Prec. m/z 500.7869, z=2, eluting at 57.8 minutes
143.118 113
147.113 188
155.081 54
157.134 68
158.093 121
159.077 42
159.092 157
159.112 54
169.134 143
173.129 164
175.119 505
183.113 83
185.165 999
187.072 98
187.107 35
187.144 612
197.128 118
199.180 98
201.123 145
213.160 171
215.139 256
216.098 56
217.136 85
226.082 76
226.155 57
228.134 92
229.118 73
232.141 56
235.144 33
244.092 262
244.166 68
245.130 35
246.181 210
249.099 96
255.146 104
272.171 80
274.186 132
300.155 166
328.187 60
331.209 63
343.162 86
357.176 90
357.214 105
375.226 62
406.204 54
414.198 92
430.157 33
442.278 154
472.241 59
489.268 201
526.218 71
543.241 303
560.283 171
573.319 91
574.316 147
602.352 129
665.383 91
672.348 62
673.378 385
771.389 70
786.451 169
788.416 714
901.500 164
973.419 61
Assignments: 147.113 = y1 +K, 246.181 = y2 +V, 375.226 = y3 +E, 489.268 = y4 +N, 602.352 = y5 +L, 788.416 = y7 +DA, 901.500 = y8 +L, 213.160 = b2 +VL, 328.187 = b3 +D, 357.214 = y3-H2O, 472.241 = y4-NH3, 771.389 = y7-NH3, 185.165 = a2, 300.155 = internal LDA, 343.162 = internal NEV, 357.176 = internal LNE, 414.198 = internal DALN
Best match: VLDALNEVK
Match confidence: 0.99
Mods: none; Precursor mass error: -0.8 ppm; Intensity explained: 37%; Backbone bonds with an ion: 8 of 8; Organism: Equus caballus; Neutral mass: 999.559 Da; Residues the ladder does not order: none

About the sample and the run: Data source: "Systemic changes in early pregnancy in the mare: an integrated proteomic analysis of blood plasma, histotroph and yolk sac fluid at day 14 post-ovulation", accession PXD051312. The sample was prepared from Equus caballus. enzyme=trypsin. Fragmentation mode: HCD.